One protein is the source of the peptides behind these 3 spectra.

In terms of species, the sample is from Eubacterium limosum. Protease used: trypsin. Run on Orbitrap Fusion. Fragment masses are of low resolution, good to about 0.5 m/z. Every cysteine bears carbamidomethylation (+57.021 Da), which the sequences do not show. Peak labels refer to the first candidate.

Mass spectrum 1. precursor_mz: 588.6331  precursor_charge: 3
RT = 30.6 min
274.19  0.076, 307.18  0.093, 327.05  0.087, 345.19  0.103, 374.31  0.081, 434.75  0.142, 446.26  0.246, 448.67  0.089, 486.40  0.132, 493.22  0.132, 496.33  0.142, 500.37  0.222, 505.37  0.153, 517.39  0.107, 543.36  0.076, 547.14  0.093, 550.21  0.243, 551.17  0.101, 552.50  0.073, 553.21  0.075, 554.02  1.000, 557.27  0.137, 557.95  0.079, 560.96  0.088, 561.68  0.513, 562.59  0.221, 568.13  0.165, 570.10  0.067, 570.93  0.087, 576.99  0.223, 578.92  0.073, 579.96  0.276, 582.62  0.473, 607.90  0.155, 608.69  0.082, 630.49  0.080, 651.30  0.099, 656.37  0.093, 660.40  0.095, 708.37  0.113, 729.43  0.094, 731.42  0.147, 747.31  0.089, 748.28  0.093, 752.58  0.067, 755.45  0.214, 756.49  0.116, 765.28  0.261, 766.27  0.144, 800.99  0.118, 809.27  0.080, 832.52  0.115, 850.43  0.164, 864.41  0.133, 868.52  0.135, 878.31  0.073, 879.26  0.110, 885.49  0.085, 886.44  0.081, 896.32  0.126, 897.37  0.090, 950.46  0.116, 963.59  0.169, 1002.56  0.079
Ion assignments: 307.18: y2 +CK | 493.22: y3 +W | 550.21: y4 +G | 651.30: y5 +T | 765.28: y6 +N | 896.32: y7 +M | 448.67: y7 2+ | 505.37: y8 2+ +L | 543.36: b5 | 656.37: b6 +I | 755.45: b7 +V | 868.52: b8 +L | 434.75: b8 2+ | 500.37: b9 2+ +M | 557.27: b10 2+ +N | 607.90: b11 2+ +T | 729.43: b13 2+ +GW | 747.31: y6-H2O | 748.28: y6-NH3 | 878.31: y7-H2O | 582.62: precursor-H2O 3+ | 551.17: y4 iso1 | 756.49: b7 iso1 | 766.27: y6 iso1 | 897.37: y7 iso1
Best candidate: IKEGDIVLMNTGWCK (near certain, 99%)

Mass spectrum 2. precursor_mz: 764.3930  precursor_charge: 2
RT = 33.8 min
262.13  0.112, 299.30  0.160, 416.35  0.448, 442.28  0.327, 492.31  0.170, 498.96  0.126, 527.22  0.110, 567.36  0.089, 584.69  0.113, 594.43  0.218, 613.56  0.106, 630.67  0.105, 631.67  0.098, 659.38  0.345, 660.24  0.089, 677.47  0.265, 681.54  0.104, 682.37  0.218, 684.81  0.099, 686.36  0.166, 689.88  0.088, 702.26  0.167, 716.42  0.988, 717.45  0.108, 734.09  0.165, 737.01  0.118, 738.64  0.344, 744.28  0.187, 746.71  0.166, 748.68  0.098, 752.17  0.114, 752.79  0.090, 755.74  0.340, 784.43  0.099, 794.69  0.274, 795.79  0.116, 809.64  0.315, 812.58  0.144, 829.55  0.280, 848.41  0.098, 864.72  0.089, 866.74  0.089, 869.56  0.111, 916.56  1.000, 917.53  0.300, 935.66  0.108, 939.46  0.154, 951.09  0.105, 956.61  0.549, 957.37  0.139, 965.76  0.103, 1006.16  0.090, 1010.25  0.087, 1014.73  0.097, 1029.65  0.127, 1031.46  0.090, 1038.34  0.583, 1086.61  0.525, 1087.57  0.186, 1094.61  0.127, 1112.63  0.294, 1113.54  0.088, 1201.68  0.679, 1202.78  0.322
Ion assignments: 262.13: y2 +DK | 416.35: y4 +GP | 659.38: y6 +GW | 716.42: y7 +G | 829.55: y8 +I | 916.56: y9 +S | 1029.65: y10 +L | 1086.61: y11 +G | 1201.68: y12 +D | 442.28: b5 | 812.58: b9 | 869.56: b10 +G | 1112.63: b12 +GW | 594.43: b7-H2O | 1094.61: b12-H2O | 299.30: a4 | 755.74: precursor-H2O 2+ | 660.24: y6 iso1 | 717.45: y7 iso1 | 917.53: y9 iso1 | 1087.57: y11 iso1 | 1113.54: b12 iso1 | 1202.78: y12 iso1
Best candidate: GVGIDGLSIGGWGPDK (near certain, 99%)

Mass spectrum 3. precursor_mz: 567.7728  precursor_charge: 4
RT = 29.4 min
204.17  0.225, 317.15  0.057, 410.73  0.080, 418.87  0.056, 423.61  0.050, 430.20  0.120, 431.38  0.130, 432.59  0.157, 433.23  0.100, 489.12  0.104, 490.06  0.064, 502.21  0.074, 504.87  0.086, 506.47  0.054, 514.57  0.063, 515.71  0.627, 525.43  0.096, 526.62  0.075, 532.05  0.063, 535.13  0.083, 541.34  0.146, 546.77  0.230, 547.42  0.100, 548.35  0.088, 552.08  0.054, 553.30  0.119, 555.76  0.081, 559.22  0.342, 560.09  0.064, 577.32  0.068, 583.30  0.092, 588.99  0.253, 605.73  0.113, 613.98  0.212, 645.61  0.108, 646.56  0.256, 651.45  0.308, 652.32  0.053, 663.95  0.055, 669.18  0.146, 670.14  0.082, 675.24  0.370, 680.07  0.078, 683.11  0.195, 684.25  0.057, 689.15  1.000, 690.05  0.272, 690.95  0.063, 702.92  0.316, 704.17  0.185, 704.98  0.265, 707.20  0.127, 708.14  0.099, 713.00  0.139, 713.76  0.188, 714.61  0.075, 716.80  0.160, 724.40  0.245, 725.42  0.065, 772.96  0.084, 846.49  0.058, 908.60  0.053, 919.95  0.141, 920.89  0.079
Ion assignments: 204.17: y2 +GK | 430.20: y4 +PE | 577.32: y5 +F | 724.40: y6 +F | 504.87: y8 2+ +FH | 553.30: y9 2+ +P | 588.99: y10 2+ +A | 646.56: y11 2+ +D | 702.92: y12 2+ +L | 651.45: y17 3+ | 675.24: y18 3+ +A | 317.15: b3 +MNA | 546.77: b10 2+ | 772.96: b14 2+ | 515.71: b14 3+ | 919.95: b16 2+ +FF | 689.15: b18 3+ +PE | 431.38: y7 2+ or y11 3+ | 725.42: y6 iso1
Best candidate: MNAHTATHLDAPFHFFPEGK (near certain, 99%)

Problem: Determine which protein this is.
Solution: Cyclase family protein (B2M23_14780, A0AAC9QVV9).

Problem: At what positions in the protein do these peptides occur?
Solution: MNAHTATHLDAPFHFFPEGK (48-67), IKEGDIVLMNTGWCK (107-121), GVGIDGLSIGGWGPDK (151-166).

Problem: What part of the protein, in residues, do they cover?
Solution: 51 of 220 residues, which is 23%.